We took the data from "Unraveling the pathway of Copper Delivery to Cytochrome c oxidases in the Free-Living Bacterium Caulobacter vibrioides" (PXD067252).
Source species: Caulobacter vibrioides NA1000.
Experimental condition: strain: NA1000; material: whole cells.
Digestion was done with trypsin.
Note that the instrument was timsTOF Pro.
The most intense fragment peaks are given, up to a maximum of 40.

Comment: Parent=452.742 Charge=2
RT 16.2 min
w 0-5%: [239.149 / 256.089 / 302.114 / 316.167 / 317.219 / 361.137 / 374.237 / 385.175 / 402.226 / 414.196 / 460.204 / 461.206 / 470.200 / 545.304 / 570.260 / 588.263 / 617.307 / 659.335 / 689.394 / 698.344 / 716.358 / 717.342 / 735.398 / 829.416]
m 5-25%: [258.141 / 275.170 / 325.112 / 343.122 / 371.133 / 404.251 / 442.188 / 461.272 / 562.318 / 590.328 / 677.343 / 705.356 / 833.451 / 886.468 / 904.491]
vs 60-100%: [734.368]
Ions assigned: 734.37 y7, 562.32 y5, 677.34 y6, 461.27 y4, 258.14 y2-17, 275.17 y2, 716.36 y7-18, 374.24 y3, 717.34 y7-17, 659.34 y6-18
Match: GIGDTSVQK
How sure: 99%
Modified residues: none | Molecular formula: C37H65N11O15 | Calculated mass: 903.4662 Da | Bonds covered: 6 of 8 | Protein: DNA 3'-5' helicase (uvrD, A0A0H3C7U0) | Observed mass: 903.469 Da | Stretches of unproven order: G1-I2, Q8-K9